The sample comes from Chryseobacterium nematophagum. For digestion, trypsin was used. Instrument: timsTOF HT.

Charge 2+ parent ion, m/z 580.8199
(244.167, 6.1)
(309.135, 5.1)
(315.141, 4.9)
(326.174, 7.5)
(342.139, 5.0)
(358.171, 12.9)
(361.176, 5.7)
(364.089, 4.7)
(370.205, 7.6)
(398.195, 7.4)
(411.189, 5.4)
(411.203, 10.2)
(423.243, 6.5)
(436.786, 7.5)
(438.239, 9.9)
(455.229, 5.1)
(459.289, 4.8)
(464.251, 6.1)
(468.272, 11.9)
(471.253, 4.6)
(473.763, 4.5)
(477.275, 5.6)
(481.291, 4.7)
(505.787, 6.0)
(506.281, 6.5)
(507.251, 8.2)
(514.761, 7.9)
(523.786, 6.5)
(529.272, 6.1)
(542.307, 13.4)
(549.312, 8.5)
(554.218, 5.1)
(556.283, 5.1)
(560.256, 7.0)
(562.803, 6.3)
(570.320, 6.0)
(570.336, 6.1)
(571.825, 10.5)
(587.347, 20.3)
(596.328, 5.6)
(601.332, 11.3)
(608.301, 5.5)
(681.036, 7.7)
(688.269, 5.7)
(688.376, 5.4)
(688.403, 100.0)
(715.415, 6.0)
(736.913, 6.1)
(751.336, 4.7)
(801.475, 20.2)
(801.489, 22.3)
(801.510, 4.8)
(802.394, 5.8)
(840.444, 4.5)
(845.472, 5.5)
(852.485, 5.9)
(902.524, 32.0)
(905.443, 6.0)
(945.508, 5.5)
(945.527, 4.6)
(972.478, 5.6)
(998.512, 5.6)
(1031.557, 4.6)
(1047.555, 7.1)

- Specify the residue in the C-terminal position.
  K, that is, lysine.

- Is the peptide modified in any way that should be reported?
  Nope.

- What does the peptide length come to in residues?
  Residue count: 12.

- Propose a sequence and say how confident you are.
  GGGSTITQQLAK
Chance of being right: 99%
Other possibilities: none found

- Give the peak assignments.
  342.139 = b5-H2O; 358.171 = int. TQQ; 370.205 = int. QQL; 455.229 = b6-H2O; 459.289 = y4; 471.253 = int. ITQQ; 523.786 = y10^2+; 556.283 = b7-H2O; 570.320 = y5-NH3; 587.347 = y5; 688.403 = y6; 801.489 = y7; 902.524 = y8

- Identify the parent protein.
  Peptidoglycan glycosyltransferase (D1631_02585, A0A3M7TCC7), residues 139 to 150; number of other genes with the same peptide: 1.

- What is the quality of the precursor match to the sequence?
  The expected m/z is 580.8171, making the error +4.8 ppm.

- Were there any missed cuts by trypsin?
  No.